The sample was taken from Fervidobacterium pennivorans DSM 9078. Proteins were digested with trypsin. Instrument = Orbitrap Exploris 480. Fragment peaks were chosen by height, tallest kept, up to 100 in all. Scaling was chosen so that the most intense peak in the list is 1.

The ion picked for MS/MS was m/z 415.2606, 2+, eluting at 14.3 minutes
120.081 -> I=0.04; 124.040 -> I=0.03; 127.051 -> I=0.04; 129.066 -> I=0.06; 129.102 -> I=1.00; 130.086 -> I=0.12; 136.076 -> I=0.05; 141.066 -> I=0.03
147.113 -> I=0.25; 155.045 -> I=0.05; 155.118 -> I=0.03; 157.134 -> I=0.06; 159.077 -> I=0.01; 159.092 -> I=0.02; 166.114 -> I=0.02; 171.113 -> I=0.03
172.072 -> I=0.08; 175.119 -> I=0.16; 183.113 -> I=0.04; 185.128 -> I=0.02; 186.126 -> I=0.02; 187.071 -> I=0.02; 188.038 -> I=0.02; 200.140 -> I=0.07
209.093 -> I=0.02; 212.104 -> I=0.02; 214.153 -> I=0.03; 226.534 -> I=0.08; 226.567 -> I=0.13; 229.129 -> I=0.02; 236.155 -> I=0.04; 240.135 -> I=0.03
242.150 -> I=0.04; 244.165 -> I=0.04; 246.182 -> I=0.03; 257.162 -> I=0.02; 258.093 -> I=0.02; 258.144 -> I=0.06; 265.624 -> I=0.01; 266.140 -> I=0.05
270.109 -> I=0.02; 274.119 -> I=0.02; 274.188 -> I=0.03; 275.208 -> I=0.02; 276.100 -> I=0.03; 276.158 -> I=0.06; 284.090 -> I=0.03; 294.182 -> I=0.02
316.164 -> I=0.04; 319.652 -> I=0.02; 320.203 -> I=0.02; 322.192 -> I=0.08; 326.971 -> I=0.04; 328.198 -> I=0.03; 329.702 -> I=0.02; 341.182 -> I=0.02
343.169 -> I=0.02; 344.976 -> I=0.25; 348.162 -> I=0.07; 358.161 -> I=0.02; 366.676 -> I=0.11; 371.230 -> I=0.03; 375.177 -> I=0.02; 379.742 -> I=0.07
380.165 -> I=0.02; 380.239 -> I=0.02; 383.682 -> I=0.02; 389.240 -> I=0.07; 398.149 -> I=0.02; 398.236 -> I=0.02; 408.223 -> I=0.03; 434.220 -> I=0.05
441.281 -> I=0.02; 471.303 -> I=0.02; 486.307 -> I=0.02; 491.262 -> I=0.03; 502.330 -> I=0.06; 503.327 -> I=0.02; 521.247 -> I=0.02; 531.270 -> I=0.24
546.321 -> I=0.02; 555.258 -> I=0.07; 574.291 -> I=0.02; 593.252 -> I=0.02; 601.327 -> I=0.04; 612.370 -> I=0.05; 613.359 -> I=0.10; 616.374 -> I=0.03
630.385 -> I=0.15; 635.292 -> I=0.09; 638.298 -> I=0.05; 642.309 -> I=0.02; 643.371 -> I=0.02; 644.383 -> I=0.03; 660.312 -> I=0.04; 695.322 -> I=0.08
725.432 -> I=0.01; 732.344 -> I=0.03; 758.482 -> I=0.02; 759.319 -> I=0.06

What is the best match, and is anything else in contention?
AKQILEK
Assignment confidence: near certain

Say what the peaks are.
147.11 [y1], 276.16 [y2], 389.24 [y3], 502.33 [y4], 630.39 [y5], 758.48 [y6], 379.74 [y6++], 200.14 [b2], 328.20 [b3], 441.28 [b4], 129.10 [y1-H2O], 130.09 [y1-NH3], 258.14 [y2-H2O], 371.23 [y3-H2O], 612.37 [y5-H2O], 613.36 [y5-NH3], 183.11 [b2-NH3]
Apparently also in the isolation window: AGM[+15.9949]M[+15.9949]NFK (2+, m/z 415.68): 129.07 [b2], 276.10 [b3], 294.18 [y2], 408.22 [y3], 555.26 [y4], 759.32 [y6]